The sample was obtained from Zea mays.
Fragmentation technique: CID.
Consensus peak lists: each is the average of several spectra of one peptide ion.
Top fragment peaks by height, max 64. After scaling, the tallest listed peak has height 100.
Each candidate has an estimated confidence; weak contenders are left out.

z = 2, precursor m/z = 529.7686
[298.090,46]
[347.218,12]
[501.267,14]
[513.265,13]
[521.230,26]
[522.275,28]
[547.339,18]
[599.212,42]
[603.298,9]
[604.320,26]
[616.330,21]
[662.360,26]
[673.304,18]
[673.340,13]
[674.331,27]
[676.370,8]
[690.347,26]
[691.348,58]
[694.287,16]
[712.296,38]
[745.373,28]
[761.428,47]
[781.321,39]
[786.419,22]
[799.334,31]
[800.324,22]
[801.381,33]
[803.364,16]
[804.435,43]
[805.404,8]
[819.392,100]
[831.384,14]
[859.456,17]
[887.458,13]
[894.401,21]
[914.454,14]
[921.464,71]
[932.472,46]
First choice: HC[Carbamidomethyl]VN[Deamidated]SISLK, 99%
Modified residues: carbamidomethylation on C2 and deamidation on N4; Monoisotopic mass: 1057.5226 Da; Explained intensity: 42%; Bond coverage: 7 of 8; Residues the ladder does not order: L8-K9
Peak labels:
[298.090,46] = b2
[347.218,12] = y3
[501.267,14] = n/a
[513.265,13] = n/a
[521.230,26] = p-NH3²⁺
[522.275,28] = n/a
[547.339,18] = y5
[599.212,42] = b5
[603.298,9] = n/a
[604.320,26] = n/a
[616.330,21] = n/a
[662.360,26] = y6
[673.304,18] = n/a
[673.340,13] = n/a
[674.331,27] = n/a
[676.370,8] = n/a
[690.347,26] = n/a
[691.348,58] = n/a
[694.287,16] = b6-H2O
[712.296,38] = b6
[745.373,28] = n/a
[761.428,47] = y7
[781.321,39] = b7-H2O
[786.419,22] = n/a
[799.334,31] = b7
[800.324,22] = b7 M+1
[801.381,33] = n/a
[803.364,16] = n/a
[804.435,43] = n/a
[805.404,8] = n/a
[819.392,100] = n/a
[831.384,14] = n/a
[859.456,17] = n/a
[887.458,13] = n/a
[894.401,21] = b8-H2O
[914.454,14] = n/a
[921.464,71] = y8
[932.472,46] = n/a